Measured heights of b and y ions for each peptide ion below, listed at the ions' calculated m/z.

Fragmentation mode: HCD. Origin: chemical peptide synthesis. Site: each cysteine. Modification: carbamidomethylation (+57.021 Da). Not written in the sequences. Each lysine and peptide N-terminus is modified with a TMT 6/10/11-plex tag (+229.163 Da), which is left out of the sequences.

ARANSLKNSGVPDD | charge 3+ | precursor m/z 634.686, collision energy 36
134.045 1 y1
229.158 3 b2^2
249.072 10 y2
301.207 2 b1
321.698 2 b4^2
346.124 100 y3
365.214 1 b5^2
421.756 2 b6^2
445.193 2 y4
457.308 2 b2
600.385 4 b7^2
657.406 6 b8^2
700.922 16 b9^2
729.421 64 b5
778.967 40 b11^2

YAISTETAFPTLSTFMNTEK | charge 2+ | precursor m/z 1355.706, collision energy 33
376.276 36 y1
393.234 29 b1
464.271 59 b2
505.318 23 y2
577.355 51 b3
606.366 12 y3
664.387 28 b4
720.409 23 y4
765.434 10 b5
851.449 21 y5
894.477 54 b6
995.525 44 b7
998.518 12 y6
1066.562 69 b8
1099.566 12 y7
1186.598 35 y8
1213.630 81 b9
1299.682 11 y9
1400.729 9 y10
1497.782 100 y11
1644.850 17 y12
1715.888 8 y13

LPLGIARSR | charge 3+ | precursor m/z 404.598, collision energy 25
175.119 23 y1
245.148 8 y4^2
262.151 15 y2
301.690 4 y5^2
330.201 9 y6^2
343.254 100 b1
418.252 5 y3
435.269 100 y8^2
440.307 3 b2
475.821 9 b7^2
489.289 15 y4
519.337 22 b8^2
553.391 18 b3
610.413 97 b4
659.395 9 y6
723.497 12 b5
869.532 6 y8

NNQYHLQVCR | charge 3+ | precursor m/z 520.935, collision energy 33
175.119 17 y1
335.150 7 y2
344.213 6 b1
406.713 37 y6^2
434.218 23 y3
443.722 74 b5^2
458.256 16 b2
488.245 8 y7^2
500.264 24 b6^2
562.277 78 y4
564.293 26 b7^2
586.315 73 b3
609.296 3 y9^2
613.828 7 b8^2
675.361 100 y5
693.843 5 b9^2
749.378 82 b4
812.420 43 y6
886.437 6 b5
975.483 6 y7

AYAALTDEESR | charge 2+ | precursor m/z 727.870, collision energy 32
175.119 54 y1
262.151 90 y2
301.207 67 b1
391.194 26 y3
464.271 42 b2
520.236 100 y4
535.308 37 b3
606.345 60 b4
635.263 9 y5
736.311 13 y6
820.477 24 b6
849.395 16 y7
920.432 26 y8
935.504 88 b7
991.469 36 y9
1064.546 33 b8
1154.532 59 y10
1193.589 42 b9
1280.621 12 b10

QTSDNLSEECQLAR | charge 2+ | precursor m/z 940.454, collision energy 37
175.119 72 y1
246.156 16 y2
358.229 100 b1
359.240 25 y3
459.276 35 b2
487.299 10 y4
546.308 15 b3
647.329 49 y5
661.335 89 b4
775.378 59 b5
776.372 57 y6
888.462 43 b6
905.415 12 y7
975.494 26 b7
992.447 32 y8
1104.537 30 b8
1105.531 31 y9
1219.574 89 y10
1233.580 32 b9
1334.600 15 y11
1393.610 9 b10
1421.633 28 y12
1521.669 9 b11
1522.680 45 y13

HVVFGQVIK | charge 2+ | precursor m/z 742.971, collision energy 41
367.229 100 b1
376.276 42 y1
466.298 59 b2
489.360 24 y2
565.366 26 b3
588.428 11 y3
712.434 8 b4
716.487 3 y4
769.456 7 b5
773.508 12 y5
897.514 13 b6
920.577 10 y6
996.583 3 b7
1019.645 6 y7
1118.714 3 y8

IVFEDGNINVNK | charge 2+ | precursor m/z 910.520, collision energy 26
343.254 64 b1
376.276 24 y1
442.323 63 b2
490.319 38 y2
589.387 34 y3
703.430 33 y4
718.434 32 b4
739.396 4 y11^2
816.514 11 y5
833.461 100 b5
890.482 7 b6
930.557 6 y6
987.578 98 y7
1004.525 16 b7
1102.605 27 y8
1117.609 22 b8
1231.648 35 y9
1330.720 18 b10
1378.716 43 y10
1444.763 14 b11
1477.785 44 y11